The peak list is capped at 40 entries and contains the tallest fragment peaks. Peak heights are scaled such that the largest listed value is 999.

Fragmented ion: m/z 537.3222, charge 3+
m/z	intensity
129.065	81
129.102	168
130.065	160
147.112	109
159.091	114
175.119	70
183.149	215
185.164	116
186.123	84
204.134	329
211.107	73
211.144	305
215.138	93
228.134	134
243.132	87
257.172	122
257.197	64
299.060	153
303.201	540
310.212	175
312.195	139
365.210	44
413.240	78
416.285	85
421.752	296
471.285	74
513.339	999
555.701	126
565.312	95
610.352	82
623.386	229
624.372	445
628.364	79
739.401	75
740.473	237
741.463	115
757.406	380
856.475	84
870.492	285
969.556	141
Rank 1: KKELEEIVQPIVGK
Confidence in the match: very strong, 99%
Also possible: none found
PTMs: none; Theoretical neutral mass: 1608.9451 Da; Matched intensity: 69%; Backbone bonds with an ion: 10 of 13
Annotation: 129.102 b2(2+) | 147.112 y1 | 183.149 int PI-CO | 186.123 y2-H2O | 204.134 y2 | 211.144 int PI | 215.138 int EL-CO | 228.134 int VQ | 243.132 int EL | 257.172 y5(2+) | 257.197 b2 | 303.201 y3 | 310.212 int PIV | 416.285 y4 | 513.339 y5 | 610.352 b5-H2O | 624.372 y6-NH3 | 628.364 b5 | 739.401 b6-H2O | 757.406 b6 | 870.492 b7 | 969.556 b8

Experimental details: Biological source: Xenopus laevis. Proteins were digested with trypsin. Analysis was carried out on Q Exactive Plus.